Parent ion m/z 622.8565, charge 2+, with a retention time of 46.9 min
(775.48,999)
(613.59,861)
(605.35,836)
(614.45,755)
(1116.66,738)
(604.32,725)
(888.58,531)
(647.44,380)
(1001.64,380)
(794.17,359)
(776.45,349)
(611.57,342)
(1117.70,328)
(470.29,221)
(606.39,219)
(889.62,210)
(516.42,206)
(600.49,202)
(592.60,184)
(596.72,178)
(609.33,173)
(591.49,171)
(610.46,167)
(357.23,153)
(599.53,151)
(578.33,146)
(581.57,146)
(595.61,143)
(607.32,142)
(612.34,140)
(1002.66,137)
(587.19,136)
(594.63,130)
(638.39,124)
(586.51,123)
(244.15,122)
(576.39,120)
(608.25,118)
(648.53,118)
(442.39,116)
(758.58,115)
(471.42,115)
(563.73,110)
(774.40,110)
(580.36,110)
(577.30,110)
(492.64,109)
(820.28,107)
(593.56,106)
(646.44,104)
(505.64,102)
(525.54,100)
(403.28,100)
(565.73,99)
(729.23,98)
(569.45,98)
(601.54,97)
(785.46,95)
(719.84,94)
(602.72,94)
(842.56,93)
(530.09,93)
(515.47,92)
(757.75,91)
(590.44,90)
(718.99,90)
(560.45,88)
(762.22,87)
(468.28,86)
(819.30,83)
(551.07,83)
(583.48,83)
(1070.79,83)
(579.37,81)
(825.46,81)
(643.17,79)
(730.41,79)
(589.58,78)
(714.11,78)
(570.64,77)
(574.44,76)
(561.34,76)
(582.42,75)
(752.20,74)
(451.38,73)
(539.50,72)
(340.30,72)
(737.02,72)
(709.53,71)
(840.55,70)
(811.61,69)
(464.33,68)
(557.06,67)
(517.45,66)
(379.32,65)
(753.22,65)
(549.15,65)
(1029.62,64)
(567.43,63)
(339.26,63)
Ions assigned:
403.28: y3 +VQ[Deamidated]R
516.42: y4 +L
647.44: y5 +M
775.48: y6 +Q
888.58: y7 +I
1001.64: y8 +L
1116.66: y9 +D
244.15: b2 +KD
357.23: b3 +L
470.29: b4 +I
842.56: b7 +QML
339.26: b3-H2O
340.30: b3-NH3
580.36: b5-H2O
825.46: b7-NH3
442.39: a4
613.59: precursor-H2O(2+)
517.45: y4+i
648.53: y5+i
776.45: y6+i
889.62: y7+i
1002.66: y8+i
1117.70: y9+i
Leading candidate: KDLIQMLVQ[Deamidated]R - high
Modified residues: deamidation on Q9
Theoretical neutral mass: 1243.6958 Da
Bond coverage: 7 of 9
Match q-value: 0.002
Taxon: Homo sapiens
Precursor neutral mass: 1243.698 Da

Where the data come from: The sample comes from Homo sapiens. Conditions of this sample: strain: HEK293 (protein source); material: recombinant deubiquitinated TOP2B protein, gel band; method: nano C18 LC-MS/MS, LTQ-Orbitrap Velos Pro, CID top-10. The proteins were cleaved with trypsin. Fragmentation mode: CID. The fragment scans are low resolution (about ±0.5 m/z).